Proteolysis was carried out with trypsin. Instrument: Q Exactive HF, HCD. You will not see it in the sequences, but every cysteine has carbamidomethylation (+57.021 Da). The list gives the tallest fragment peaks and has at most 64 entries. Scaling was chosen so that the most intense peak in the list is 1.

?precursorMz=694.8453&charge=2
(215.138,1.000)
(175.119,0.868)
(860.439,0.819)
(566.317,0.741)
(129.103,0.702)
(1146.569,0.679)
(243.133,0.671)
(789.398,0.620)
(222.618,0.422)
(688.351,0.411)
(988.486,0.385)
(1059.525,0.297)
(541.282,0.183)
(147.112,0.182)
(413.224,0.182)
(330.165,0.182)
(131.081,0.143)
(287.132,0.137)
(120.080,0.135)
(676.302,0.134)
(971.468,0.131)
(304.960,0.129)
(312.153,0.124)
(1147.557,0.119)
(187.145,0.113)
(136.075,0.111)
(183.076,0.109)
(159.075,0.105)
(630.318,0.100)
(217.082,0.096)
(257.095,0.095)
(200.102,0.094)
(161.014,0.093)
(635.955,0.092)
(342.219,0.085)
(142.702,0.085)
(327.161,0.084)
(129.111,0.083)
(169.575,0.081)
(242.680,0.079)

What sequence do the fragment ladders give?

With m/z 694.8453 and charge 2+, the precursor has a neutral mass of 1387.676 Da.

y series, read from the C-terminus, starting from water plus a proton (19.018):
y1 175.119: +156.101 = R
y3 413.224: +238.105 = a gap that could be H + T
y4 541.282: +128.058 = Q
y5 688.351: +147.069 = F
y6 789.398: +101.047 = T
y7 860.439: +71.041 = A
y8 988.486: +128.047 = Q
y9 1059.525: +71.039 = A
y10 1146.569: +87.044 = S
Whole peptide (MH+) minus the last y ion: 242.11 = a gap that could be E + L/I, or N + Q

b-ion ladder, read starting at the N-terminus, from a single proton (1.007):
b2 243.133: +242.126 = a gap that could be E + L/I, or K + N
b3 330.165: +87.032 = S

The steps fix [gap 242.126]SAQATFQ[gap 238.105]R, where a mass stands for residues that they leave open.

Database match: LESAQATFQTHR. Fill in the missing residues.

LE weighs 242.127, for the gap of 242.126.
TH weighs 238.107, for the gap of 238.105.
The whole peptide comes to 1387.684 Da, against 1387.676 measured.

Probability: 99%
Annotated peaks: 120.080 = Imm-F; 129.111 = Imm-R; 131.081 = int(SA-CO); 159.075 = int(SA); 175.119 = y1; 200.102 = int(AQ); 215.138 = a2; 217.082 = int(ES); 243.133 = b2; 287.132 = int(SAQ); 312.153 = b3-H2O; 330.165 = b3; 413.224 = y3; 541.282 = y4; 688.351 = y5; 789.398 = y6; 860.439 = y7; 971.468 = y8-NH3; 988.486 = y8; 1059.525 = y9; 1146.569 = y10